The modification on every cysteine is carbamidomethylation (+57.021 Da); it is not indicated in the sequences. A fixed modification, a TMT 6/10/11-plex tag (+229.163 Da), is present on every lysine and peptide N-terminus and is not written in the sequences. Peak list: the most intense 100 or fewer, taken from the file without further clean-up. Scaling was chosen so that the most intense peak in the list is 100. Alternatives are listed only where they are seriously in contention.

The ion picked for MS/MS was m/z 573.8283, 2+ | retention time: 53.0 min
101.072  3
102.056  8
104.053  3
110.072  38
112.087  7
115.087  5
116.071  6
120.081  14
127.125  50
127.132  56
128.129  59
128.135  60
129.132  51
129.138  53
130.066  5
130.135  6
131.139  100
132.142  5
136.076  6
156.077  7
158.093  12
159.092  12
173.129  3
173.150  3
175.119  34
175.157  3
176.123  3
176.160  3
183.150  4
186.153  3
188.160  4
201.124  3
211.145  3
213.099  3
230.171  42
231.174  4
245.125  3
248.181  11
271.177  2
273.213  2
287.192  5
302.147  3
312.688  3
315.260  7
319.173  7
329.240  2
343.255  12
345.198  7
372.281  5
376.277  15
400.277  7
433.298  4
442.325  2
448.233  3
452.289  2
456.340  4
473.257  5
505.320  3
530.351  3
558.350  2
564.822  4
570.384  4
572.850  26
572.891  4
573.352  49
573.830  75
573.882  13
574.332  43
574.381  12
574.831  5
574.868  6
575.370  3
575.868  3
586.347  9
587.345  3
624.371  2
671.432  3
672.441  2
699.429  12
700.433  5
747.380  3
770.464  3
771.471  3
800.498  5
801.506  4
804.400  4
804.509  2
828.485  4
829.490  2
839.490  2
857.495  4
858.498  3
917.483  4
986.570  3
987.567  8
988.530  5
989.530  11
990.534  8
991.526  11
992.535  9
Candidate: GIWLESGR [0.98]
Modified residues: only the fixed ones; Elemental formula: C49[13C]4H84N13[15N]O14; Precursor mass error: +2.1 ppm; Explained intensity: 61%; Bond coverage: 4 of 7; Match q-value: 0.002; Protein match: Talin 2a (TLN2, A0A669DSP6); Residues: 61-68; Neutral mass: 1145.642 Da; Order not shown by the fragments: W3-E5, S6-G7
Peak assignments:
immonium E: 102.056
immonium R-17: 112.087
reporter ion: 127.125
reporter ion: 127.132
reporter ion: 128.129
reporter ion: 128.135
reporter ion: 129.132
reporter ion: 129.138
reporter ion: 130.135
reporter ion: 131.139
reporter ion iso1: 132.142
y1-17: 158.093
immonium W: 159.092
y1: 175.119
y1 iso1: 176.123
whole tag: 230.171
whole tag iso1: 231.174
b1: 287.192
y3-17: 302.147
y3: 319.173
a2: 372.281
b2: 400.277
parent-18^2+: 564.822
parent^2+: 573.830
parent^2+ iso1: 574.332
parent^2+ iso2: 574.831
y6: 747.380
b5: 828.485
b5 iso1: 829.490
Likely co-fragmented peptide: DQLLASIR (2+), giving b2 473.257, y6 672.441, b4 699.429, b5 770.464, y7 800.498, b6 857.495

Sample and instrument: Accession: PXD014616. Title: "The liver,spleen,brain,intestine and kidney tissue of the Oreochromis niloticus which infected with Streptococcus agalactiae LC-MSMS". Biological source: Oreochromis niloticus niloticus. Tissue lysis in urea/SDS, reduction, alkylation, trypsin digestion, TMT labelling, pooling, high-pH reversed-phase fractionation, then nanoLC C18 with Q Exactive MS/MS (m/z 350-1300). Protease: trypsin. The instrument in this experiment was Q Exactive; ions were fragmented by HCD.